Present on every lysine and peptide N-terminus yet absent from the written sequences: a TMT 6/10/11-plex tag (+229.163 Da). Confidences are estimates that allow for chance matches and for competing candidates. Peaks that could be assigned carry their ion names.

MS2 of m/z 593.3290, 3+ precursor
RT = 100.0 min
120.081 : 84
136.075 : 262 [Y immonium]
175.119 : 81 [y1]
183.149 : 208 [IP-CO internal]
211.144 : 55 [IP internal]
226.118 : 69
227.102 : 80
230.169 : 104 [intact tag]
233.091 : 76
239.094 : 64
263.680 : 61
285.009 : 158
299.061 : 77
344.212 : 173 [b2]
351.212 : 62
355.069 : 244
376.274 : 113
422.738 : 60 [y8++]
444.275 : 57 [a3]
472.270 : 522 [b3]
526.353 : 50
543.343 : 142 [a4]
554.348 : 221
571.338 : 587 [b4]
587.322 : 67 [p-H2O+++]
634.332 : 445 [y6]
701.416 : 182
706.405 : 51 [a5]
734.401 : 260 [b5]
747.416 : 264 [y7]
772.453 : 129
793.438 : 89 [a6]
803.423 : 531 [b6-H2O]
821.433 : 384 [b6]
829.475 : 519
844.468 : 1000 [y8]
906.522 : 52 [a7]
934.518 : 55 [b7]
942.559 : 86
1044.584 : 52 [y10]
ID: GGQVYSIPLGGMLTR
Est. probability: 99%
Modified residues: only the fixed ones
Formula: C76[13C]4H133N20[15N]O22S
Calculated mass: 1776.9759 Da
Mass error: -6.0 ppm
Bonds covered: 9 of 14
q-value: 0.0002
Protein match: Proteasome subunit beta (Prosbeta1, Q95SA6)
Order taken from the database: G1-G2, G10-T14

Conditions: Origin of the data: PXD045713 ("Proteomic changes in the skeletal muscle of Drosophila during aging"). Species sampled: Drosophila melanogaster. Enzyme used for proteolysis: trypsin. Acquisition details: instrument Orbitrap Fusion, fragmentation HCD.